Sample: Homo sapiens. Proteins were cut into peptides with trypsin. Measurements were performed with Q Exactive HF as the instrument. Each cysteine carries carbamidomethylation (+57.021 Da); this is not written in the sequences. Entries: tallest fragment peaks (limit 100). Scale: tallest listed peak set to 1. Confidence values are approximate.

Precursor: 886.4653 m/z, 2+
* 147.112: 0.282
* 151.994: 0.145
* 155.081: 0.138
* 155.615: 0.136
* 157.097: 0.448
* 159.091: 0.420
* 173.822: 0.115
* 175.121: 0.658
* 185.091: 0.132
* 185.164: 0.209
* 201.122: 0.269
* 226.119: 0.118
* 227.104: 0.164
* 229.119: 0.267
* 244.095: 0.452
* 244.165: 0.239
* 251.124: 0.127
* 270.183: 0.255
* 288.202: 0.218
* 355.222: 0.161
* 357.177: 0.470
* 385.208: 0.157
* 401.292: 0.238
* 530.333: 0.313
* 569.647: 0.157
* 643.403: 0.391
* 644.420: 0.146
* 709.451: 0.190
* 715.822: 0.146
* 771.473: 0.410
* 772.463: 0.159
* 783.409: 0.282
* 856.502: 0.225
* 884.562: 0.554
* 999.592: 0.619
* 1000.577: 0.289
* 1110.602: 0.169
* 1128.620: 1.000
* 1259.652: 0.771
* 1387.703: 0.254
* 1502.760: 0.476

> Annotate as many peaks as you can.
{"b2": 157.097, "y1": 175.121, "int. LD-CO": 201.122, "int. LD": 229.119, "int. DQ": 244.095, "b3": 270.183, "y2": 288.202, "int. LDQ": 357.177, "b4": 385.208, "y3": 401.292, "y4": 530.333, "y5": 643.403, "y6": 771.473, "y7": 884.562, "y8": 999.592, "y9-H2O": 1110.602, "y9": 1128.620, "y10": 1259.652, "y11": 1387.703, "y12": 1502.760}

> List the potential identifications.
- GVLDQMEDIQLEILR: secure